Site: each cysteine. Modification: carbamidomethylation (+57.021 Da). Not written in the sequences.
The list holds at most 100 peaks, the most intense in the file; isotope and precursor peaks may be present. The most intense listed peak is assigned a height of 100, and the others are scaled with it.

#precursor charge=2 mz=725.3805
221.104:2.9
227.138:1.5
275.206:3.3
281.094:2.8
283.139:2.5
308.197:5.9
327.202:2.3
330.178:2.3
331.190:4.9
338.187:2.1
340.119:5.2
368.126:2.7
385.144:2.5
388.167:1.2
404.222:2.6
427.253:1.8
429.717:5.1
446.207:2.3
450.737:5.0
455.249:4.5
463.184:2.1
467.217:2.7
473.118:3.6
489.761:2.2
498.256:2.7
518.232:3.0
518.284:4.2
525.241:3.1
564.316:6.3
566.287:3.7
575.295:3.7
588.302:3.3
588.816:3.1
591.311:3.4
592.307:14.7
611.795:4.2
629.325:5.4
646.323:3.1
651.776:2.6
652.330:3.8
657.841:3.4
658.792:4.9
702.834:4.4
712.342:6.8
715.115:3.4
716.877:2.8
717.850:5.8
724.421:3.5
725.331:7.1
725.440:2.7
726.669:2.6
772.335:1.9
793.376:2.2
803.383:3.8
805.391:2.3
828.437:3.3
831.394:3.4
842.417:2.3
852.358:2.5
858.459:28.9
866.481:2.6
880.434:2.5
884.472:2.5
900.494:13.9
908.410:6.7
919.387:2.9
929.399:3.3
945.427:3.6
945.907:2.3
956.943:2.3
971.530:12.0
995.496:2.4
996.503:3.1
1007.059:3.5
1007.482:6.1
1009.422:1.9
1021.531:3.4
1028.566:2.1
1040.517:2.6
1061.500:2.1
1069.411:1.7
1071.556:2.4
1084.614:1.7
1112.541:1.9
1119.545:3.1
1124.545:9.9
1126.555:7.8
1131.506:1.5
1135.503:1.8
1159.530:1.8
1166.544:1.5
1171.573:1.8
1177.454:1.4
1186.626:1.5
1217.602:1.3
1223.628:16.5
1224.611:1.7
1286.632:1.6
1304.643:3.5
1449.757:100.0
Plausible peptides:
1. [Delta:H(2)C(2)]-VTVEHPDKLEEK	favoured
Precursor neutral mass: 1448.746 Da
Assignments:
- 227.138: b2
- 308.197: b3-H2O
- 388.167: y3-NH3
- 427.253: a4
- 455.249: b4
- 498.256: y8++
- 518.284: y4
- 564.316: a5
- 592.307: b5
- 652.330: b11++
- 716.877: parent-NH3++
- 858.459: y7
- 995.496: y8
- 1124.545: y9
- 1223.628: y10
- 1286.632: b11-NH3
- 1449.757: parent

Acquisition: The sample material stems from Mus musculus. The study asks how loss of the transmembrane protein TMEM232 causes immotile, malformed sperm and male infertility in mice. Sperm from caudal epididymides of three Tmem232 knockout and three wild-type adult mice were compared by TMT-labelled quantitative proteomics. The sample: material: sperm from caudal epididymis; time: 8 weeks old; multiplexed genotypes: Tmem232 knockout and wild type. The digesting enzyme was trypsin. Instrument of acquisition: timsTOF Pro. These are deconvoluted peaks, so an ion of higher charge, the precursor included, can appear at its 1+ m/z.